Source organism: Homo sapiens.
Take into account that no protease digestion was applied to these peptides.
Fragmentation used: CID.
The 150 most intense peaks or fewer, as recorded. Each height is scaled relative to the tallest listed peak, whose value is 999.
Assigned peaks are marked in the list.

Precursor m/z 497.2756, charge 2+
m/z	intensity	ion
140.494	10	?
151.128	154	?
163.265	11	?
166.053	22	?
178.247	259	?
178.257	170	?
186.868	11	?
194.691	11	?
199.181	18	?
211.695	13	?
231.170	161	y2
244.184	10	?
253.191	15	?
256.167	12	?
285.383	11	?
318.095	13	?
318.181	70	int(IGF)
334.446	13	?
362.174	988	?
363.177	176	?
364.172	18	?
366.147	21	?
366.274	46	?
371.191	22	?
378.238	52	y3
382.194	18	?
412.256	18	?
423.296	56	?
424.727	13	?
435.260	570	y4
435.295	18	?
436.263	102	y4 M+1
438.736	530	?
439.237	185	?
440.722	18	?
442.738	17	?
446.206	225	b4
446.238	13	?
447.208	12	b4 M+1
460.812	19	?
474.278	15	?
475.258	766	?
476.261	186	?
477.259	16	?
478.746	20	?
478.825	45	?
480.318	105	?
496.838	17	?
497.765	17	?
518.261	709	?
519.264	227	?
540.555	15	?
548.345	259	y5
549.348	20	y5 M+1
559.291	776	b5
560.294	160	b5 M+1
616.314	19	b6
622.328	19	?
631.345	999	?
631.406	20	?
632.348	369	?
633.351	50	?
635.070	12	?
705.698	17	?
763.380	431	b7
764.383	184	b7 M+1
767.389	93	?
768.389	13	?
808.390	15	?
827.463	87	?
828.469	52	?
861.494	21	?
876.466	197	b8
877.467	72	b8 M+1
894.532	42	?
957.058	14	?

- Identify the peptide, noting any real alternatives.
    AQM(ox)VIGFLV (confidence 0.99)
Likely also present: ALADFLPVM(ox) (2+, m/z 496.76): 166.05 y1, 256.17 b3, 362.17 y3, 371.19 b4, 475.26 y4, 518.26 b5, 622.33 y5, 631.35 b6, 808.39 y7, 827.46 b8